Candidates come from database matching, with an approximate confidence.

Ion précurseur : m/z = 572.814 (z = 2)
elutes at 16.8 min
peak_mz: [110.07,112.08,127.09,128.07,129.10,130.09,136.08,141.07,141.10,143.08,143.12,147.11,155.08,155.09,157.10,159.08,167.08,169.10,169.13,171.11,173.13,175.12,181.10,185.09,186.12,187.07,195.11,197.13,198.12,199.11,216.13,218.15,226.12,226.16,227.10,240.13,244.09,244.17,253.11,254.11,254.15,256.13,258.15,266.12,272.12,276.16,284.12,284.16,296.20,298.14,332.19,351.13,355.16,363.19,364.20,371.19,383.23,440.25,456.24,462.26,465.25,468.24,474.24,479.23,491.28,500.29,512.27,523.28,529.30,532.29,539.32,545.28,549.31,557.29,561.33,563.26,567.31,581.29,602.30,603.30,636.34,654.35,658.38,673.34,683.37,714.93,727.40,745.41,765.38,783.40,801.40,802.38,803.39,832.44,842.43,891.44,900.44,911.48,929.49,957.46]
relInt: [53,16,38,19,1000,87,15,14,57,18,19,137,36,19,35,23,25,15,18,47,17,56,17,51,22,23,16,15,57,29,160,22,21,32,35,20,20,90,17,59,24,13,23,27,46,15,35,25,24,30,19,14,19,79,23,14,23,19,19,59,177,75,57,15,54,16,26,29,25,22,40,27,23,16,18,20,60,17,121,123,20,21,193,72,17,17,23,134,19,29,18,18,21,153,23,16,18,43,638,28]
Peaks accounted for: 147.11 y1, 276.16 y2, 363.19 y3, 462.26 y4, 561.33 y5, 658.38 y6, 745.41 y7, 832.44 y8, 929.49 y9, 465.25 y9 2+, 529.30 y10 2+, 216.13 b2, 683.37 b7, 129.10 y1-H2O, 130.09 y1-NH3, 258.15 y2-H2O, 727.40 y7-H2O, 364.20 y7-H2O 2+, 911.48 y9-H2O, 456.24 y9-H2O 2+, 198.12 b2-H2O, 199.11 b2-NH3, 254.11 int(PSS-H2O), 272.12 int(PSS), 284.16 int(SPV), 296.20 int(PVV), 371.19 int(SSPV), 383.23 int(SPVV), 468.24 int(PSSPV), 512.27 int(PVVSE), 567.31 int(PSSPVV)
Proposed sequence: SKPSSPVVSEK
Conf.: almost certain, 99%
Mods: none | Molecular formula: C49H85N13O18 | Calculated mass: 1143.6136 Da | Share of listed intensity explained: 63% | Protein match: SAM and SH3 domain-containing protein 3 (SASH3, O75995) | Location: 34-44

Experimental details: Taxonomy: Homo sapiens. Conditions of this sample: clinical group: histologically normal; time: adult; material: natural killer cells; extract: SDS-PAGE gel protein fractionation; method: gel fractionation, LTQ Orbitrap Elite; fraction: 17. Proteins were proteolysed with trypsin. Fragmentation by HCD.